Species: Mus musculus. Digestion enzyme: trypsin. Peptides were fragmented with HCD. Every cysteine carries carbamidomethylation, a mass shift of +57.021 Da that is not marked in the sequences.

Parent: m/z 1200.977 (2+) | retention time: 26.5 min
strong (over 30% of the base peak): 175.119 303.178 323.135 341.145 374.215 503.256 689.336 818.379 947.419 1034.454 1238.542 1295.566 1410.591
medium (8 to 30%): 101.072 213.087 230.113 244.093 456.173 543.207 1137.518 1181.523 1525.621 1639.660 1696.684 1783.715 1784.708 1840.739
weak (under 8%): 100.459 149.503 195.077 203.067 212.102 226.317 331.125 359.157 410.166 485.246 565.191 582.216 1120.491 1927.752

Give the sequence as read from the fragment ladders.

The 2+ precursor ion, m/z 1200.977, has neutral mass 2399.939 Da.

y series, read from the C-terminus, beginning at water plus a proton (19.018):
y1 175.119: +156.101 = R
y2 303.178: +128.059 = Q
y3 374.215: +71.037 = A
y4 503.256: +129.041 = E
y5 689.336: +186.080 = W
y6 818.379: +129.043 = E
y7 947.419: +129.040 = E
y8 1034.454: +87.035 = S
y9 1181.523: +147.069 = F
y10 1238.542: +57.019 = G
y11 1295.566: +57.024 = G
y12 1410.591: +115.025 = D
y13 1525.621: +115.030 = D
y14 1639.660: +114.039 = N
y15 1696.684: +57.024 = G
y16 1783.715: +87.031 = S
y17 1840.739: +57.024 = G
Intact peptide (MH+) less the final y ion: 560.21 = a gap of unknown composition

Partial sequence: {560.21}GSGNDDGGFSEEWEAQR.

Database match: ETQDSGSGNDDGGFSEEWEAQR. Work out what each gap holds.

560.21: ETQDS, 560.208 by calculation
Total: 2399.937 Da calculated, 2399.939 Da from the precursor.

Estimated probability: 99%
Annotated peaks: imm. Q (101.072), y1 (175.119), int DS (203.067), int TQ-H2O (212.102), b2-H2O (213.087), int TQ (230.113), int QD (244.093), y2 (303.178), int QDS (331.125), b3-H2O (341.145), b3 (359.157), y3 (374.215), b4-H2O (456.173), y4-H2O (485.246), y4 (503.256), b5-H2O (543.207), y5 (689.336), y6 (818.379), y7 (947.419), y8 (1034.454), y9 (1181.523), y10 (1238.542), y11 (1295.566), y12 (1410.591), y13 (1525.621), y14 (1639.660), y15 (1696.684), y16 (1783.715), y17 (1840.739)